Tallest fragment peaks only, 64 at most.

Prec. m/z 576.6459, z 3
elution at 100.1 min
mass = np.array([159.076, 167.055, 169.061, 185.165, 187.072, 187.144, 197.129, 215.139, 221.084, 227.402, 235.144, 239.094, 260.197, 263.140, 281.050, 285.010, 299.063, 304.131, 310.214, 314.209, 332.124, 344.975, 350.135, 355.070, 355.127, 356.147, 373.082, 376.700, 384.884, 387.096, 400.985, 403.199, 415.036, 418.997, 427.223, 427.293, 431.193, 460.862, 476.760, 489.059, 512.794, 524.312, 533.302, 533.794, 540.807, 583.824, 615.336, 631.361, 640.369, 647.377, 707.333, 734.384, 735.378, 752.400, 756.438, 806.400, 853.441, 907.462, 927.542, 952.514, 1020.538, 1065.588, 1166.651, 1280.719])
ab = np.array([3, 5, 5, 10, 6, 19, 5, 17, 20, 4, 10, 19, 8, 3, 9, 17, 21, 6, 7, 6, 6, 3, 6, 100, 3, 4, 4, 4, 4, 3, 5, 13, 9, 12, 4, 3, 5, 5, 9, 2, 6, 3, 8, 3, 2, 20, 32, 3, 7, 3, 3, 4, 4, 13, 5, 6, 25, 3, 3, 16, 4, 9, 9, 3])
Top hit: EGYVITLVTHPEEIK - near certain
Molecular formula: C79H126N18O25; Mass error: +1.0 ppm; Bonds covered: 10 of 14; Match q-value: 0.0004; Species: Streptococcus pneumoniae; Order taken from the database: E1-G2, P11-E13, I14-K15
Fragment annotation: [(159.076, "a2"), (169.061, "b2-H2O"), (187.072, "b2"), (260.197, "y2"), (314.209, "internal VIT"), (332.124, "b3-H2O"), (350.135, "b3"), (356.147, "internal PEE"), (376.700, "y6²⁺"), (427.223, "y7²⁺"), (427.293, "internal VITL"), (431.193, "b4-H2O"), (476.760, "y8²⁺"), (533.302, "y9²⁺"), (583.824, "y10²⁺"), (615.336, "y5"), (631.361, "y11-H2O²⁺"), (640.369, "y11²⁺"), (734.384, "y6-H2O"), (735.378, "y6-NH3"), (752.400, "y6"), (853.441, "y7"), (952.514, "y8"), (1065.588, "y9"), (1166.651, "y10")]

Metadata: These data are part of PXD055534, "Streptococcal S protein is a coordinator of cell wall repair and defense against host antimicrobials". Biological source: Streptococcus pneumoniae D39. Conditions of this sample: strain: D39; material: cell lysate; medium: C+Y medium; time: exponential phase (OD600 0.2); extract: GFP-Trap pull-down. The proteins had been digested by trypsin. For these measurements the instrument was Orbitrap Exploris 480.